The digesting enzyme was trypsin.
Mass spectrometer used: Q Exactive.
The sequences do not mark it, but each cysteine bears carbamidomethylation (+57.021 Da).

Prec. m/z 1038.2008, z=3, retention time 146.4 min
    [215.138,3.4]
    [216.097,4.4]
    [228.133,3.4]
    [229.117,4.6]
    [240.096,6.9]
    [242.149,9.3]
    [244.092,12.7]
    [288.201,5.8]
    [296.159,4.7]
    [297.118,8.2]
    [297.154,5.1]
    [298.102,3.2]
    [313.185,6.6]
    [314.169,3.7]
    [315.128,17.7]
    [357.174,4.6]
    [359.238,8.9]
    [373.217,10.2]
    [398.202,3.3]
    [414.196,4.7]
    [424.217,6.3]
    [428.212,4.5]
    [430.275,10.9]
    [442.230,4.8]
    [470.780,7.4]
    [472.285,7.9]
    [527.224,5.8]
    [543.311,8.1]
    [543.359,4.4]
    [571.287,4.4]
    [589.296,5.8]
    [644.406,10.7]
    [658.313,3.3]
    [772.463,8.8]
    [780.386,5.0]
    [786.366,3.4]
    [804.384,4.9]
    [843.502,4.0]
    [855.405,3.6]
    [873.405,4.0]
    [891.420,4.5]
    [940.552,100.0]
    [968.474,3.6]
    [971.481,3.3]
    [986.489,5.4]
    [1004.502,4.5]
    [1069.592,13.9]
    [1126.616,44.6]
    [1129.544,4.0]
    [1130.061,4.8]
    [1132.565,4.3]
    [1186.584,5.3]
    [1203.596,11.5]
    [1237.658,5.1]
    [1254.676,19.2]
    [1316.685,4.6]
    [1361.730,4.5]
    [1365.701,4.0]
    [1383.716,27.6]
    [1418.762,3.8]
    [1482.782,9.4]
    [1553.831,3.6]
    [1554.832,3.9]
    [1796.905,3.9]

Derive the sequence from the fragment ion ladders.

The neutral mass of the precursor (m/z 1038.2008, 3+) is 3111.581 Da.

Beginning at water plus a proton (19.018), read the y ions from the C-terminus:
y2 288.201: +269.183 = maybe L/I + R; order not shown
y3 359.238: +71.037 = A
y4 430.275: +71.037 = A
y5 543.359: +113.084 = L/I
y6 644.406: +101.047 = T
y7 772.463: +128.057 = Q
y8 843.502: +71.039 = A
y9 940.552: +97.050 = P
y10 1069.592: +129.040 = E
y11 1126.616: +57.024 = G
y12 1254.676: +128.060 = Q
y13 1383.716: +129.040 = E
y14 1482.782: +99.066 = V
y15 1553.831: +71.049 = A
y17 1796.905: +243.074 = maybe D + Q, or E + N; order not shown
From the last y ion to the intact peptide (MH+): 1315.68 = a gap that this step does not resolve

Here is the b series, read from the N-terminus and starting from a proton (1.007):
b? 314.169: +313.162 = a gap that this step does not resolve
b? 442.230: +128.061 = Q
b? 589.296: +147.066 = F
b? 804.384: +215.088 = maybe N + T, or Q + S; order not shown
b? 891.420: +87.036 = S
b? 1004.502: +113.082 = L/I
b? 1132.565: +128.063 = Q
b? 1203.596: +71.031 = A
b? 1316.685: +113.089 = L/I

Combined: (313.162 Da)QF(215.088 Da)SLQAL(243.074 Da)AVEQGEPAQTLAA(269.183 Da). These steps give only the mass of each gap. Each L may be isoleucine.

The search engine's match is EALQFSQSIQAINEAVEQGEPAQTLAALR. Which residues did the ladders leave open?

EAL accounts for the 313.162 gap (calc. 313.164).
SQ accounts for the 215.088 gap (calc. 215.091).
NE accounts for the 243.074 gap (calc. 243.086).
LR accounts for the 269.183 gap (calc. 269.185).
Calculated mass 3111.584 Da; observed 3111.581 Da.

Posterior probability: 99%
Assigned peaks: 288.201 y2, 359.238 y3, 430.275 y4, 543.359 y5, 644.406 y6, 772.463 y7, 843.502 y8, 940.552 y9, 470.780 y9++, 1069.592 y10, 1126.616 y11, 1254.676 y12, 1383.716 y13, 1482.782 y14, 1553.831 y15, 1796.905 y17, 314.169 b3, 442.230 b4, 589.296 b5, 804.384 b7, 891.420 b8, 1004.502 b9, 1132.565 b10, 1203.596 b11, 1316.685 b12, 1237.658 y12-NH3, 1365.701 y13-H2O, 296.159 b3-H2O, 424.217 b4-H2O, 571.287 b5-H2O, 658.313 b6-H2O, 873.405 b8-H2O, 986.489 b9-H2O, 215.138 int(TL), 216.097 int(SQ), 228.133 int(IN), 229.117 int(VE), 242.149 int(LQ), 244.092 int(NE), 297.118 int(NEA-H2O), 297.154 int(PAQ), 313.185 int(ALQ), 315.128 int(NEA), 357.174 int(INE), 398.202 int(PAQT), 414.196 int(NEAV), 428.212 int(AINE), 1554.832 y15 isotope